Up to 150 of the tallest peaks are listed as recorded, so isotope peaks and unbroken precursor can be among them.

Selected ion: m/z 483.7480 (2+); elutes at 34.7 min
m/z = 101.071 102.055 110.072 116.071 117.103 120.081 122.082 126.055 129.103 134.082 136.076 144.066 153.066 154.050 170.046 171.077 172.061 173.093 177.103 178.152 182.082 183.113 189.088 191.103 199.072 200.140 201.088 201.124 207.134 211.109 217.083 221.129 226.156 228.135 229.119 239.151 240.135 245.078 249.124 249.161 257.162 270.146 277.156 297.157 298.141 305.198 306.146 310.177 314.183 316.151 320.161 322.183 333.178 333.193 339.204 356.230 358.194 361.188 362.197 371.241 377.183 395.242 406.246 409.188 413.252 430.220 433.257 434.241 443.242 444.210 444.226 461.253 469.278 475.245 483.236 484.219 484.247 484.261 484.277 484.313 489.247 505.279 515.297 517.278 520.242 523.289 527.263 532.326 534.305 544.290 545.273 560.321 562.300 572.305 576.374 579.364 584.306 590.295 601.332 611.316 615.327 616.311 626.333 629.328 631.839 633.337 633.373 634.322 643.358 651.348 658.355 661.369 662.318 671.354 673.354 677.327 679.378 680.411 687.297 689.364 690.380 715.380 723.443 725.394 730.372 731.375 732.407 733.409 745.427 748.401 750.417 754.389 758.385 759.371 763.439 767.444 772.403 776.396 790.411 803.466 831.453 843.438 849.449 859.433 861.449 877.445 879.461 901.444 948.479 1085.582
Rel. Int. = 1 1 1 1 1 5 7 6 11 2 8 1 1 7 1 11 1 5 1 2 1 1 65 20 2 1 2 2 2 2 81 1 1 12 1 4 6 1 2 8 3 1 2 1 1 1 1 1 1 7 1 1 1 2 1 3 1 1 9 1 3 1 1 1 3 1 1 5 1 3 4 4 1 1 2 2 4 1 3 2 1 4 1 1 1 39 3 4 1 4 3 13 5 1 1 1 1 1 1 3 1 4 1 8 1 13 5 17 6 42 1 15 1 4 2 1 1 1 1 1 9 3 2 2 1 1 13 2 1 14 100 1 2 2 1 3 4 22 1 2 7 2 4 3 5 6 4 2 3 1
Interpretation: SEVQKGFTA (99%)
Modifications: none
Chemical formula: C42H67N11O15
Theoretical neutral mass: 965.4818 Da
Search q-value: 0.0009
Protein: O(6)-methylguanine-induced apoptosis 2 (STPG1, Q5TH74)
Protein positions: 19-27
Organism: Homo sapiens
Marked peaks: 191.10 y2 | 523.29 y5 | 651.35 y6 | 750.42 y7 | 879.46 y8 | 217.08 b2 | 316.15 b3 | 444.21 b4 | 572.31 b5 | 629.33 b6 | 776.40 b7 | 877.45 b8 | 173.09 y2-H2O | 320.16 y3-H2O | 377.18 y4-H2O | 505.28 y5-H2O | 633.34 y6-H2O | 634.32 y6-NH3 | 732.41 y7-H2O | 861.45 y8-H2O | 199.07 b2-H2O | 298.14 b3-H2O | 611.32 b6-H2O | 758.39 b7-H2O | 759.37 b7-NH3 | 859.43 b8-H2O | 430.22 b8-H2O++ | 189.09 a2 | 601.33 a6 | 748.40 a7 | 849.45 a8 | 200.14 int(VQ-CO) | 201.12 int(EV-CO) | 211.11 int(EV-H2O) | 221.13 int(FT-CO) | 228.14 int(VQ) | 229.12 int(EV) | 249.12 int(FT) | 257.16 int(QK) | 306.15 int(GFT) | 314.18 int(QKG) | 333.19 int(KGF) | 356.23 int(VQK) | 413.25 int(VQKG) | 434.24 int(KGFT) | 461.25 int(QKGF) | 101.07 immonium Q | 102.06 immonium E | 120.08 immonium F | 733.41 y7-H2O 13C

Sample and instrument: organism=Homo sapiens. The sample: strain: HCT116; material: colon cancer cells. Which protease was used? None; the peptides were measured undigested. Acquisition was done on Orbitrap Fusion Lumos.